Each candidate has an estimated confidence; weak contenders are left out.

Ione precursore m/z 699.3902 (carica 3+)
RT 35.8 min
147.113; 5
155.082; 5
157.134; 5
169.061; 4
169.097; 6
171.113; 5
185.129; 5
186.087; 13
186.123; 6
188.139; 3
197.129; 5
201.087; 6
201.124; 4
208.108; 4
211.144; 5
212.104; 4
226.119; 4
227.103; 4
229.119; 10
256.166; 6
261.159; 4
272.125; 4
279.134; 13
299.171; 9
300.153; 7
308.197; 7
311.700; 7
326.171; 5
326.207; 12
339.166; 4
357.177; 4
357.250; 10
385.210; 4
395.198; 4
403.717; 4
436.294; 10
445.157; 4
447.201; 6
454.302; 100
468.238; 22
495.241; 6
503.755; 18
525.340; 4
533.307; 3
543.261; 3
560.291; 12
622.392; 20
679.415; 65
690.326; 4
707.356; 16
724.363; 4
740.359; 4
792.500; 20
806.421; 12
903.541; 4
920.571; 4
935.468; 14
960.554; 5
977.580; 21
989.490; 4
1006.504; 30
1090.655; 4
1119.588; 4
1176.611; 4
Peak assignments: y1 (147.113) | y3 (357.250) | y4 (454.302) | y5 (525.340) | y6 (622.392) | y6++ (311.700) | y7 (679.415) | y8 (792.500) | y10 (977.580) | y11 (1090.655) | b3 (447.201) | b4 (560.291) | b5 (707.356) | b6 (806.421) | b6++ (403.717) | b7 (935.468) | b7++ (468.238) | b8 (1006.504) | b8++ (503.755) | b9 (1119.588) | b10 (1176.611) | y4-H2O (436.294) | y10-NH3 (960.554) | b4-NH3 (543.261) | b5-NH3 (690.326) | b8-NH3++ (495.241) | int(GP) (155.082) | int(AL-CO) (157.134) | int(PA) (169.097) | int(LG) (171.113) | int(AL) (185.129) | int(GQ) (186.087) | int(EA) (201.087) | int(VE-CO) (201.124) | int(PL) (211.144) | int(GPA) (226.119) | int(VE) (229.119) | int(LF) (261.159) | int(LGQ) (299.171) | int(PPL) (308.197)
Candidate peptides: {"(+57.02)-C(+57.02)TKLFVEALGQIGPAPPLK": "possible, 40%", "C(+57.02)TK(+57.02)LFVEALGQIGPAPPLK": "unlikely, 30%", "other": "unlikely, 30%"}
Too few site-determining ions to place the modification firmly.

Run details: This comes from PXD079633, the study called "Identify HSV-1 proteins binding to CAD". The material is from Homo sapiens. Sample details: strain: HEK293T; material: cell lysate; genotype: overexpression of Flag-tagged CAD; treatment: HSV-1 infection. Enzymatic digestion was performed using trypsin. MS instrument: Q Exactive | fragmentation: HCD.